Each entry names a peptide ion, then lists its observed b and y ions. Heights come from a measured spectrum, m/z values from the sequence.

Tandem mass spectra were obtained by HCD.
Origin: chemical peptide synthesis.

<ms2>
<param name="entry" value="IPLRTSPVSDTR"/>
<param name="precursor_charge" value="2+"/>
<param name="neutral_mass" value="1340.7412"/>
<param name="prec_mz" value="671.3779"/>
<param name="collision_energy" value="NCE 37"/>
<mz_values>175.119 211.144 276.167 478.226 480.329 614.836 668.409 674.347 761.379 862.427 864.530 951.562 1066.589</mz_values>
<intensity_values>400 110 999 30 60 80 40 110 110 180 40 40 559</intensity_values>
<ion>"y1" "b2" "y2" "y4" "b4" "y11++" "b6" "y6" "y7" "y8" "b8" "b9" "b10"</ion>
</ms2>

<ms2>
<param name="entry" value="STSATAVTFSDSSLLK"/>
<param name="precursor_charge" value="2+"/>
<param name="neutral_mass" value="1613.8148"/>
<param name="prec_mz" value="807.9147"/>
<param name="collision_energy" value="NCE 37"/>
<mz_values>147.113 189.087 260.197 276.119 347.156 373.281 448.204 460.313 519.241 547.345 618.309 662.372 719.357 749.404 896.472 997.520 1096.589 1167.626 1268.673 1339.710 1426.742</mz_values>
<intensity_values>280 430 380 100 90 260 120 320 90 629 50 230 20 460 460 999 519 280 200 40 30</intensity_values>
<ion>"y1" "b2" "y2" "b3" "b4" "y3" "b5" "y4" "b6" "y5" "b7" "y6" "b8" "y7" "y8" "y9" "y10" "y11" "y12" "y13" "y14"</ion>
</ms2>

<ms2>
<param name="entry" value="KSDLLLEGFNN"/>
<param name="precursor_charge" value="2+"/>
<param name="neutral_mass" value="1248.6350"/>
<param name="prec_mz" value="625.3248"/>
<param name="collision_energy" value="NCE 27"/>
<mz_values>133.061 247.104 331.161 428.742 444.245 451.194 557.329 580.236 670.413 693.320 799.456 806.404 856.477 1003.546 1117.589</mz_values>
<intensity_values>723 999 158 118 302 171 907 250 907 355 880 171 579 959 592</intensity_values>
<ion>"y1" "y2" "b3" "b8++" "b4" "y4" "b5" "y5" "b6" "y6" "b7" "y7" "b8" "b9" "b10"</ion>
</ms2>

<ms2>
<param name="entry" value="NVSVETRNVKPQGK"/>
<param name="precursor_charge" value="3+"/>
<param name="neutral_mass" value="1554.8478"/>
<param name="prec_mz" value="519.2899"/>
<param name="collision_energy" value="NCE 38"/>
<mz_values>147.113 204.134 214.119 215.126 301.151 332.193 393.709 429.246 514.304 557.341 564.312 578.825 628.359 656.409 671.875 676.868 721.410 786.410 1027.601 1156.643</mz_values>
<intensity_values>80 210 210 20 120 70 50 849 240 80 30 210 220 20 999 40 60 140 30 30</intensity_values>
<ion>"y1" "y2" "b2" "y4++" "b3" "y3" "b7++" "y4" "y9++" "y5" "b10++" "y10++" "y11++" "y6" "y12++" "b12++" "y13++" "b7" "y9" "y10"</ion>
</ms2>

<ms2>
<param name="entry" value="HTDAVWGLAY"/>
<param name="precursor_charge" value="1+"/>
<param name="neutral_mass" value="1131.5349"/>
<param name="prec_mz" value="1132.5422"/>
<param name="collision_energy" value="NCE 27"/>
<mz_values>239.114 354.141 423.224 425.178 524.246 609.303 710.326 767.347 880.431 951.468</mz_values>
<intensity_values>130 90 20 290 999 80 519 370 769 819</intensity_values>
<ion>"b2" "b3" "y4" "b4" "b5" "y5" "b6" "b7" "b8" "b9"</ion>
</ms2>

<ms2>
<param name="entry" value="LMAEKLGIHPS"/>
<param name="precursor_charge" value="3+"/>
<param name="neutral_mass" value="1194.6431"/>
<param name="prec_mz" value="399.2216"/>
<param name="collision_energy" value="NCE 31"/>
<mz_values>106.050 203.103 245.132 316.169 340.162 376.227 440.748 453.246 476.267 510.267 541.787 573.307 623.351 743.412 751.446 880.489 951.526</mz_values>
<intensity_values>20 999 70 20 140 150 70 20 240 250 190 40 230 30 140 180 40</intensity_values>
<ion>"y1" "y2" "b2" "b3" "y3" "y7++" "y8++" "y4" "y9++" "y5" "y10++" "b5" "y6" "b7" "y7" "y8" "y9"</ion>
</ms2>

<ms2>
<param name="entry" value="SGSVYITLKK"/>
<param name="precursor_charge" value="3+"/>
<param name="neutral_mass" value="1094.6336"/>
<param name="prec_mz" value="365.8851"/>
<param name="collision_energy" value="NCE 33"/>
<mz_values>145.061 147.113 232.093 245.173 275.208 331.161 383.247 388.292 432.781 489.340 494.225 602.424 765.487 864.555</mz_values>
<intensity_values>478 423 271 43 836 141 65 337 22 999 22 500 630 54</intensity_values>
<ion>"b2" "y1" "b3" "y4++" "y2" "b4" "y6++" "y3" "y7++" "y4" "b5" "y5" "y6" "y7"</ion>
</ms2>

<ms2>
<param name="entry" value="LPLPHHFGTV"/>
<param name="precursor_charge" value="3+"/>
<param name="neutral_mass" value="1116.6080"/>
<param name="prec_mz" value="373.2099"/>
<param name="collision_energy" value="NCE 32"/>
<mz_values>110.071 118.086 211.144 219.134 276.155 324.228 348.203 397.701 421.281 423.224 450.248 454.243 558.340 560.283 695.399 697.342 794.394 907.478</mz_values>
<intensity_values>500 609 999 150 20 50 130 140 20 20 40 20 90 490 40 160 450 20</intensity_values>
<ion>"H immonium" "y1" "b2" "y2" "y3" "b3" "b6++" "y7++" "b4" "y4" "b8++" "y8++" "b5" "y5" "b6" "y6" "y7" "y8"</ion>
</ms2>